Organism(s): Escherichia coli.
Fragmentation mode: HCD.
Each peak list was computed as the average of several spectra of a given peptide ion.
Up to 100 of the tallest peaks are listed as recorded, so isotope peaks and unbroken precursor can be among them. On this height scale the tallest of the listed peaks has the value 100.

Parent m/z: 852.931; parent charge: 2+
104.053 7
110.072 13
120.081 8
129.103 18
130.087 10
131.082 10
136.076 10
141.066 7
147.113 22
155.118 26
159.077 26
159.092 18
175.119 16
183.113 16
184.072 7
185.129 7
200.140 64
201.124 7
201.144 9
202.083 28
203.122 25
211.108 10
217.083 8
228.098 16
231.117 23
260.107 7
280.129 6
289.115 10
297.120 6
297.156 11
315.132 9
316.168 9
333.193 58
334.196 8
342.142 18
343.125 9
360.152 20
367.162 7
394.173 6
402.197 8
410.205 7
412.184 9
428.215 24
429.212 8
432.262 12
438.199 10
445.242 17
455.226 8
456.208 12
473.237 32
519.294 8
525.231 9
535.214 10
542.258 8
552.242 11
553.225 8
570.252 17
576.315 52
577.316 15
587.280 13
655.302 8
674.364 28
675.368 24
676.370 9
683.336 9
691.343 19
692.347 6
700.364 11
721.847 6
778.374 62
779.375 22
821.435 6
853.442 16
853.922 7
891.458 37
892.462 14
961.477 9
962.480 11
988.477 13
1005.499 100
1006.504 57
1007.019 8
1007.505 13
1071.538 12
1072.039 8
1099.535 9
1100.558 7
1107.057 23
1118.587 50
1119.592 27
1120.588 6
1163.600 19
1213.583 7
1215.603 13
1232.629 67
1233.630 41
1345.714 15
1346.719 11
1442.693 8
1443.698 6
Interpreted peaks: 147.113 -> y1 +K, 333.193 -> y2 +W, 432.262 -> y3 +V, 519.294 -> y4 +S, 576.315 -> y5 +G, 691.343 -> y6 +D, 778.374 -> y7 +S, 891.458 -> y8 +L, 1005.499 -> y9 +N, 1118.587 -> y10 +I, 1232.629 -> y11 +N, 1345.714 -> y12 +L, 159.077 -> b2 +AS, 360.152 -> b4 +SN, 473.237 -> b5 +L, 587.280 -> b6 +N, 700.364 -> b7 +I, 129.103 -> y1-H2O, 130.087 -> y1-NH3, 316.168 -> y2-NH3, 988.477 -> y9-NH3, 1215.603 -> y11-NH3, 141.066 -> b2-H2O, 228.098 -> b3-H2O, 342.142 -> b4-H2O, 343.125 -> b4-NH3, 455.226 -> b5-H2O, 456.208 -> b5-NH3, 570.252 -> b6-NH3, 683.336 -> b7-NH3, 131.082 -> a2, 445.242 -> a5, 183.113 -> internal LS-H2O, 184.072 -> internal SN-H2O, 201.124 -> internal LS, 202.083 -> internal SN, 289.115 -> internal SSN, 402.197 -> internal SSNL, 429.212 -> internal SNLN, 159.092 -> imm. W, 334.196 -> y2 13C, 577.316 -> y5 13C, 692.347 -> y6 13C, 779.375 -> y7 13C, 892.462 -> y8 13C, 1006.504 -> y9 13C, 1007.505 -> y9 13C2, 1119.592 -> y10 13C, 1120.588 -> y10 13C2, 1233.630 -> y11 13C, 1346.719 -> y12 13C
Best match: ASSNLNINLSDGSVWK
Probability correct: 99%
Elemental formula: C73H117N21O26
Monoisotopic mass: 1703.8479 Da
Matched intensity: 65%
Backbone bonds with an ion: 13 of 15
Order not shown by the fragments: A1-S2, S3-N4